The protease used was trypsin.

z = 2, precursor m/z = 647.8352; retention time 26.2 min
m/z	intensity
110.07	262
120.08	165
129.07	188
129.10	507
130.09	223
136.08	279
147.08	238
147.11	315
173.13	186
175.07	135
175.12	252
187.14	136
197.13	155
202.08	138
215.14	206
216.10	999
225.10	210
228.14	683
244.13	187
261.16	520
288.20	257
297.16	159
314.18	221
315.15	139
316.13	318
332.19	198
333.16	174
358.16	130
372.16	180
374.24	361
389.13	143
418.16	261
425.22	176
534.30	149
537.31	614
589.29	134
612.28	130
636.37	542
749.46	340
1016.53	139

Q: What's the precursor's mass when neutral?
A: 1293.656 Da. Working: subtract the proton mass 1.00728 from the m/z, then multiply by 2.

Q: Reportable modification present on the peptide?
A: No modification to report.

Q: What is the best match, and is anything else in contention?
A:
- SSNEQIVYINK (confident)

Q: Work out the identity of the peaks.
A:
  129.10 y1-H2O
  130.09 y1-NH3
  136.08 Imm-Y
  147.08 a2
  147.11 y1
  175.07 b2
  244.13 y2-NH3
  261.16 y2
  374.24 y3
  418.16 b4
  537.31 y4
  636.37 y5
  749.46 y6

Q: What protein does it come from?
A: Nuclear pore membrane glycoprotein 210 (Gp210, A1Z6H7), residues 1481 to 1491.

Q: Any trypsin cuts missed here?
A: Missed sites: 0.